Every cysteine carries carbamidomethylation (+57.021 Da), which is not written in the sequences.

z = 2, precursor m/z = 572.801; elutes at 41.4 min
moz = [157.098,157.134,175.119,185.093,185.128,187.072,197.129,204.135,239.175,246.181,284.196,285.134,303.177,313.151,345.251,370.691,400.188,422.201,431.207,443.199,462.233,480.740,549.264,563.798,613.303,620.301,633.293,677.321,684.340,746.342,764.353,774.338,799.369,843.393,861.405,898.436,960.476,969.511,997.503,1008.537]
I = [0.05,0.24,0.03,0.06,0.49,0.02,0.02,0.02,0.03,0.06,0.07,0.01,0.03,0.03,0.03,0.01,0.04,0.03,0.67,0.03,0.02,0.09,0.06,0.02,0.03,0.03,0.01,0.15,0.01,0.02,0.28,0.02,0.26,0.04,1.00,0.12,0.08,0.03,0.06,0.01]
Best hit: AIVPSGASTGER (near certain)
Mods: none
Monoisotopic mass: 1143.5884 Da
Explained intensity: 81%
Cleavages seen: 8 of 11
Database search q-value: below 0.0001
Precursor neutral mass: 1143.587 Da
Residues whose order the peaks leave open: A1-I2, T9-E11
Ions assigned: 861.405 [y9]; 431.207 [y9++]; 185.128 [b2]; 764.353 [y8]; 157.134 [a2]; 677.321 [y7]; 480.740 [y10++]; 960.476 [y10]; 284.196 [b3]; 185.093 [PS internal]; 549.264 [y5]; 157.098 [PS-CO internal]; 843.393 [y9-H2O]; 175.119 [y1]; 620.301 [y6]; 422.201 [y9-H2O++]; 313.151 [PSGA internal]; 462.233 [y4]; 187.072 [GE internal]; 197.129 [VP internal]; 746.342 [y8-H2O]; 563.798 [prec-H2O++]

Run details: Taxon: Aquifex aeolicus. Cells lysed, total soluble and membrane proteins solubilised in 5% SDS, trypsin digested on S-Trap micro columns; nano-LC C18 (EASY-spray) on Q Exactive Plus, top-10 data-dependent acquisition, Proteome Discoverer/Sequest search. Sample details: strain: VF5; material: cells; medium: SME mineral medium with H2/CO2 and thiosulfate; time: late exponential phase; extract: soluble fraction. Proteins were proteolysed with trypsin. MS2 fragmentation method: HCD.